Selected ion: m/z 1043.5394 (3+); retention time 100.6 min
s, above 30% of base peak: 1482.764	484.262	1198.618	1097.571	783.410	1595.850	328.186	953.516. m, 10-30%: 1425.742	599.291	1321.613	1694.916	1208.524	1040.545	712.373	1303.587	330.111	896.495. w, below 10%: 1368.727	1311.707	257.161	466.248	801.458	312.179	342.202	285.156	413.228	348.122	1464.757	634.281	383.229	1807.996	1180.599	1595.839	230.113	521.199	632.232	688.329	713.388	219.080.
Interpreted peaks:
312.179 y2 +HR
413.228 y3 +T
484.262 y4 +A
599.291 y5 +D
712.373 y6 +L
783.410 y7 +A
896.495 y8 +I
953.516 y9 +G
1040.545 y10 +S
1097.571 y11 +G
1198.618 y12 +T
1311.707 y13 +I
1368.727 y14 +G
1425.742 y15 +G
1482.764 y16 +G
1595.850 y17 +I
1694.916 y18 +V
1807.996 y19 +L
328.186 b3 +LVD
688.329 b6 +MTQ
1208.524 b10
1321.613 b11 +L
466.248 y4-H2O
1180.599 y12-H2O
1464.757 y16-H2O
1303.587 b11-H2O
230.113 int TQ
285.156 int IGGG
330.111 int DMT-H2O
342.202 int DLL
348.122 int DMT
521.199 int NQYD
Possible peptides:
* LVDMTQNQYDLLVIGGGITGSGIALDATHR: confident
Mods: none
Chemical formula: C135H222N38O45S
Precursor mass error: -0.3 ppm
Share of listed intensity explained: 94%
Bond coverage: 21 of 29
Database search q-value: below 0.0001
From protein: Glycerol-3-phosphate dehydrogenase (BG04_2825, A0A0B6ASZ3)
Protein positions: 11-40
Species: Priestia megaterium
Measured neutral mass: 3127.596 Da

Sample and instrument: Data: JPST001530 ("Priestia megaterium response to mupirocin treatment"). Organism: Priestia megaterium NBRC 15308 = ATCC 14581. The digest was prepared with trypsin. Acquired on Q Exactive.